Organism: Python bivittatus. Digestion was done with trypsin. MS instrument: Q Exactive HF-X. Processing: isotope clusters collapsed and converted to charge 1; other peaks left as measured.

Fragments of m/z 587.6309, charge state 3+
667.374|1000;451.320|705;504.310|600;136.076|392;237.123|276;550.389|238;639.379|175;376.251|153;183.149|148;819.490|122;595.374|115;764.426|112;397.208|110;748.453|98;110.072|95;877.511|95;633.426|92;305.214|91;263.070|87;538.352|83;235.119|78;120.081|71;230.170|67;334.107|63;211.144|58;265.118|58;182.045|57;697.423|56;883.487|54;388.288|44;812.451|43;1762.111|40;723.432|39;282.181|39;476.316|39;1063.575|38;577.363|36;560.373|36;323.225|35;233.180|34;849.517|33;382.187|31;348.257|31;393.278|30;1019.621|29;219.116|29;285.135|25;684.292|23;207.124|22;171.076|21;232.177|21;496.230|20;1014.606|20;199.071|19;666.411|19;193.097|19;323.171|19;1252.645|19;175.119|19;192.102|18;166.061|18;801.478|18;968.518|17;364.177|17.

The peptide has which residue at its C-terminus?
Lysine (K)

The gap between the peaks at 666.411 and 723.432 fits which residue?
The peaks are 57.021 apart, matching glycine (G) with residue mass 57.021.

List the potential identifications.
TYFPHFNMGAGSK(+304.21) 0.99

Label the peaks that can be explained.
imm H 110.072, imm F 120.081, imm Y 136.076, a2 237.123, b2 265.118, intact tag 305.214, FPH internal 382.187, y1 451.320, PHFN internal 496.230, y2 538.352, y3-H2O 577.363, y3 595.374, y4 666.411, PHFNMG internal 684.292, y5 723.432, y7 968.518, y9 1252.645

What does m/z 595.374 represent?
The peak at m/z 595.374 is the ion y3, which here means the last 3 residues (GSK), charge 1+.

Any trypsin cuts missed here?
The peptide contains none.